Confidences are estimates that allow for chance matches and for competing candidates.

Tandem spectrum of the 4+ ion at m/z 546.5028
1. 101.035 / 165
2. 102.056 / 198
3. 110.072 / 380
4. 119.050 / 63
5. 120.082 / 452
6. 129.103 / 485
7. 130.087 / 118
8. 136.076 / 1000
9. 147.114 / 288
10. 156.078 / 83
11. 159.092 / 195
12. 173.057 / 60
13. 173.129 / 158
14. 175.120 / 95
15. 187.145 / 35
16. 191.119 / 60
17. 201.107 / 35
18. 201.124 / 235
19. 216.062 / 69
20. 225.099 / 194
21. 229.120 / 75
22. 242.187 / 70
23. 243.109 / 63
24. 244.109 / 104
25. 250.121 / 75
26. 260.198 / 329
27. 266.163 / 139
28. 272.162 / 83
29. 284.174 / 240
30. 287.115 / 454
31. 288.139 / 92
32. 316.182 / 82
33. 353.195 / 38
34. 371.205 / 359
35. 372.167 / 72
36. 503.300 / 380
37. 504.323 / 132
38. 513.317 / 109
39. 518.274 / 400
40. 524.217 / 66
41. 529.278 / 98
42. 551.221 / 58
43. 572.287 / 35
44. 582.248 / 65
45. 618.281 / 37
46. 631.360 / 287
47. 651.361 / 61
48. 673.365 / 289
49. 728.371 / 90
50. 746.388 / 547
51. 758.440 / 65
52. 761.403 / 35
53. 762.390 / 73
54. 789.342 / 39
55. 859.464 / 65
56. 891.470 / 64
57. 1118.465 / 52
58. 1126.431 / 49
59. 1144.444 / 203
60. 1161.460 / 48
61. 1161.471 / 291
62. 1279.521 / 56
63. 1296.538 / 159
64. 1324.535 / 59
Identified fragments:
- b(1), 101.035
- immonium E, 102.056
- immonium H, 110.072
- immonium F, 120.082
- y(1)-H2O, 129.103
- y(1)-NH3, 130.087
- immonium Y, 136.076
- y(1), 147.114
- LD-CO internal, 201.124
- b(2), 216.062
- SH internal, 225.099
- LD internal, 229.120
- y(2)-H2O, 266.163
- y(2), 284.174
- y(5)²⁺, 316.182
- y(3)-H2O, 353.195
- y(3), 371.205
- FSH internal, 372.167
- y(4), 518.274
- b(9)²⁺, 524.217
- y(5), 631.360
- y(6)-H2O, 728.371
- y(6), 746.388
- b(7), 789.342
- y(7), 859.464
- b(10)-NH3, 1144.444
- b(10), 1161.471
- a(11), 1296.538
- b(11), 1324.535
Ranked matches:
* (+43.01)-GDSKKDDEENYLDLFSHK (85%)
PTMs: carbamylation on the N-terminus | Monoisotopic mass: 2181.9815 Da | Precursor mass error: +0.3 ppm | Intensity explained: 64% | Bond coverage: 12 of 17 | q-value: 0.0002 | Protein's organism: Homo sapiens

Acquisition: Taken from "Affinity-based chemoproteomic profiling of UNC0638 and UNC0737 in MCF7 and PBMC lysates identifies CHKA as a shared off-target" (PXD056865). Taxonomy: Homo sapiens. Recorded for this sample: strain: MCF7; material: whole cell lysate; extract: affinity pull-down on immobilised UNC0965 (biotinylated UNC0638). The enzyme used for digestion was trypsin. Run on Q Exactive. Fragment m/z values are singly charged equivalents where a charge could be assigned, and as recorded otherwise.